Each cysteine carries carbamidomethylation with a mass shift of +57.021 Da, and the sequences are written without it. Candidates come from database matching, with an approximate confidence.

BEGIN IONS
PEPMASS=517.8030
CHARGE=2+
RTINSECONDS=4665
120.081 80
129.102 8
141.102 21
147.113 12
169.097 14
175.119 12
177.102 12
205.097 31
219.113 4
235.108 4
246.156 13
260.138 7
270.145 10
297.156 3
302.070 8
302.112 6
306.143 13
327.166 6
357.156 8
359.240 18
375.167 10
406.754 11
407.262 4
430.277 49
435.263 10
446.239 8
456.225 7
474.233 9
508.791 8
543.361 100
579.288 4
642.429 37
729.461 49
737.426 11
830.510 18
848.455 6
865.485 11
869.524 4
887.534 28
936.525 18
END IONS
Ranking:
#1 FGTSVLAIAR	almost certain, 99%
Mods: none; Elemental formula: C47H79N13O13; Theoretical neutral mass: 1033.5920 Da; Mass error: -0.6 ppm; Backbone bonds with an ion: 9 of 9; Source protein: D-3-phosphoglycerate dehydrogenase (BSQ49_11115, A0A3Q8CDC4); Location: 46-55; Organism: Liquorilactobacillus hordei; Neutral mass: 1033.591 Da
Annotation: imm F at 120.081, y1 at 175.119, a2 at 177.102, b2 at 205.097, y2 at 246.156, b3 at 306.143, y3 at 359.240, b4-H2O at 375.167, y8-H2O 2+ at 406.754, y4 at 430.277, y9-H2O 2+ at 435.263, b5-H2O at 474.233, y5 at 543.361, y6 at 642.429, y7 at 729.461, y8 at 830.510, y9-H2O at 869.524, y9 at 887.534

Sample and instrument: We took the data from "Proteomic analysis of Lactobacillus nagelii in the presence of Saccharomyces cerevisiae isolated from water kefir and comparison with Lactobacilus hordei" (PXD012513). Sample details: organism: Liquorilactobacillus hordei; strain: TMW 1.1822; material: whole culture cells; treatment: none (single culture); time: 10 hour; medium: water kefir medium. Proteolytic enzyme: trypsin. Mass spectrometer Q Exactive HF, fragmentation HCD.